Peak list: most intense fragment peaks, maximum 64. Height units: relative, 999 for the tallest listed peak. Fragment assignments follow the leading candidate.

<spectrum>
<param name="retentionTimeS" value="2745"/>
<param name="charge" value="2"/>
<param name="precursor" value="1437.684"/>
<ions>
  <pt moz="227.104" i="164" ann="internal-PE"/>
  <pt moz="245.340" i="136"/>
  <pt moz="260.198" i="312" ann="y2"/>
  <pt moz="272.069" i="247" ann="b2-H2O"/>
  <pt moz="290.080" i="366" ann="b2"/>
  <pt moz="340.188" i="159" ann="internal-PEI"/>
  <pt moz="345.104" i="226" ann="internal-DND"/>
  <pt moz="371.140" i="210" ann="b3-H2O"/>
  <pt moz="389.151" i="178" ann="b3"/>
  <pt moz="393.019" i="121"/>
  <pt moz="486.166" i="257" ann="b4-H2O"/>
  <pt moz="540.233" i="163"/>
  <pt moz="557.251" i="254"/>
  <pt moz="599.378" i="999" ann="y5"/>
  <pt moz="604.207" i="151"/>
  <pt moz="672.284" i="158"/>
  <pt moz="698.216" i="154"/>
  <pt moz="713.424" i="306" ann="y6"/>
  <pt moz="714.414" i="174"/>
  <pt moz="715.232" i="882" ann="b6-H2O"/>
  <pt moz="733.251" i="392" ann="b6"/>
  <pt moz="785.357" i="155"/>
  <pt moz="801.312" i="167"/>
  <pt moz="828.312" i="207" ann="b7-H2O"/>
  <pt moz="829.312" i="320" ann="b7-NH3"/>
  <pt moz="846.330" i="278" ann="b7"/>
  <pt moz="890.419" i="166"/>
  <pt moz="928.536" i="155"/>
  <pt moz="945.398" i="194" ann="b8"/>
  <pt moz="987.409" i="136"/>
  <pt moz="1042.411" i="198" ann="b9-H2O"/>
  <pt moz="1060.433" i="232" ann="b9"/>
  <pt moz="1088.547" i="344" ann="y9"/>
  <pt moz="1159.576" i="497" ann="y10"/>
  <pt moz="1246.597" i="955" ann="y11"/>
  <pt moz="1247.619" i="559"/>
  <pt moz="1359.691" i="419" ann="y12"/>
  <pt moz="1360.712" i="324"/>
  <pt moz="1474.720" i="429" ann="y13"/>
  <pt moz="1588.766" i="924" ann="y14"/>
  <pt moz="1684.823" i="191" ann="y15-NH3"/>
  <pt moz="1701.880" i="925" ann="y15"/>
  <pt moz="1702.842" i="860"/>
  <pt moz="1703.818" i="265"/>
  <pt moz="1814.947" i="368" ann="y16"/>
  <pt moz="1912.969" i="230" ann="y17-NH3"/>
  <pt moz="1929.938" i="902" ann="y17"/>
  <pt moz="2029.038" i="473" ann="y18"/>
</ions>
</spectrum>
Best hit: EC(+57.02)VDNDLVDILNDISAC(+57.02)TNNPEIIK - firm
Modifications: carbamidomethylation on C2 and carbamidomethylation on C17 | Chemical formula: C119H196N32O46S2 | Calculated mass: 2873.3423 Da | Share of listed intensity explained: 76% | Cleavages seen: 16 of 24 | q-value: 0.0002 | Precursor neutral mass: 2873.353 Da | Order taken from the database: E1-C2, D4-D6, C17-N19, P21-I23, I24-K25

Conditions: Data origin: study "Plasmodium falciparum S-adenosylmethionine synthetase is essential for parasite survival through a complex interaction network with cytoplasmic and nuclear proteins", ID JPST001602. Experimental condition: organism: Plasmodium falciparum; strain: NF54; extract: streptavidin pull-down of biotinylated proteins; method: nanoLC-MS/MS Orbitrap Exploris 480 DDA positive mode. The digest was prepared with trypsin. MS/MS fragmentation: HCD.